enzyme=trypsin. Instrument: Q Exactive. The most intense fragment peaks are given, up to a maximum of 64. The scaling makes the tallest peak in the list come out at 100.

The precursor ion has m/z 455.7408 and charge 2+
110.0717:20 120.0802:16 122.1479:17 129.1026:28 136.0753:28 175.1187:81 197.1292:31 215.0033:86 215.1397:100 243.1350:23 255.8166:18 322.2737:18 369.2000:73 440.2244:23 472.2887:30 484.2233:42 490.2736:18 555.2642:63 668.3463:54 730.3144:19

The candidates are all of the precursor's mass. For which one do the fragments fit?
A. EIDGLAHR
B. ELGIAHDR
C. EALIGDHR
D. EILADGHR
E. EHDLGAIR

Result: D, EILADGHR. b and y ions matched to peaks: 3 for A, 3 for B, 2 for C, 6 for D and 1 for E.

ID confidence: 0.99
Peak assignments: {"110.0717": "immonium H", "175.1187": "y1", "215.1397": "a2", "243.1350": "b2", "369.2000": "y3", "484.2233": "y4", "555.2642": "y5", "668.3463": "y6"}